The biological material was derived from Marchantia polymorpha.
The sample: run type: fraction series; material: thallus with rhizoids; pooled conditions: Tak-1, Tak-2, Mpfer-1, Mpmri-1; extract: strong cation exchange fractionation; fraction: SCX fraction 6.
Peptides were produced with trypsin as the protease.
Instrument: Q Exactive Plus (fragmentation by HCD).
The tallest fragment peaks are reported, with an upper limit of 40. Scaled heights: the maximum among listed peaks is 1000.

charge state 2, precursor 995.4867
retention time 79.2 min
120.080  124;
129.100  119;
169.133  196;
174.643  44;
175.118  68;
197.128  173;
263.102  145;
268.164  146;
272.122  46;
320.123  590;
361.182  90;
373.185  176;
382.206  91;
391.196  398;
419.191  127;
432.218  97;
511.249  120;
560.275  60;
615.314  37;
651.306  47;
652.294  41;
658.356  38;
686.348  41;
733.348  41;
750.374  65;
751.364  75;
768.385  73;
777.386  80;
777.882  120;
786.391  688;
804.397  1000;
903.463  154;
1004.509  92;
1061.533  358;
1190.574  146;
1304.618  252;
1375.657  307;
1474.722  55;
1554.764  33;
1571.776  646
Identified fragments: 175.118 -> y1, 361.182 -> y3, 432.218 -> y4, 560.275 -> y5, 804.397 -> y7, 903.463 -> y8, 1004.509 -> y9, 1061.533 -> y10, 1190.574 -> y11, 1304.618 -> y12, 1375.657 -> y13, 1474.722 -> y14, 1571.776 -> y15, 786.391 -> y15²⁺, 263.102 -> b2, 320.123 -> b3, 419.191 -> b4, 615.314 -> b6, 686.348 -> b7, 777.386 -> y15-H2O²⁺, 777.882 -> y15-NH3²⁺, 391.196 -> a4, 658.356 -> a7, 169.133 -> internal VP-CO, 197.128 -> internal VP, 268.164 -> internal PVA, 272.122 -> internal DGV, 373.185 -> internal PFQ, 382.206 -> internal PVAN, 511.249 -> internal PVANE, 120.080 -> Imm-F
Matches: {"FDGVPVANEGTVPFQAGER": "99%"}
Modified residues: none
Precursor mass error: -0.2 ppm
Observed mass: 1988.959 Da
Residues whose order the peaks leave open: F1-D2, P13-F14, G17-E18